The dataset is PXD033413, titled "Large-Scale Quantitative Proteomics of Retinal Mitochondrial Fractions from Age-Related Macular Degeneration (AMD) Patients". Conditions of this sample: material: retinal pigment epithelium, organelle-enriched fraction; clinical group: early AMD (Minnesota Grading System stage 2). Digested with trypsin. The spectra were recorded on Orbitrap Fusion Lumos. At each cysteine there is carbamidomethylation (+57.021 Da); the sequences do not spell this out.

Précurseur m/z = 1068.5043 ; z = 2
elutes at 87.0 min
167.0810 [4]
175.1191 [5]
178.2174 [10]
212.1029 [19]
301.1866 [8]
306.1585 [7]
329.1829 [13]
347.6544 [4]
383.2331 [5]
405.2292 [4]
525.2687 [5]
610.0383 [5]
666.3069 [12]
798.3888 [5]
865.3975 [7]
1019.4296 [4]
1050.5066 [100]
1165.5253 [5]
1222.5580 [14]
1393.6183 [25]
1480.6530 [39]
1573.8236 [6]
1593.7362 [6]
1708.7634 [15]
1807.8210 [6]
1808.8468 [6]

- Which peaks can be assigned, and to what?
  y1 +R (175.1191) | y2 +M (306.1585) | y3 +V (405.2292) | y5 +CT (666.3069) | y9 (1050.5066) | y10 +D (1165.5253) | y11 +G (1222.5580) | y13 +GN (1393.6183) | y14 +S (1480.6530) | y15 +L (1593.7362) | y16 +D (1708.7634) | y17 +V (1807.8210) | b4 (329.1829) | b3-H2O (212.1029) | b6-H2O (525.2687) | a4 (301.1866)

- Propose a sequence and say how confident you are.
  GTAVVDLSGNGDPSSICTVMR (0.99)

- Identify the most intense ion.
  m/z 1050.5066, ion y9, the last 9 residues (PSSICTVMR), charge 1+.

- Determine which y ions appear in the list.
  y1, y2, y3, y5, y9, y10, y11, y13, y14, y15, y16 and y17.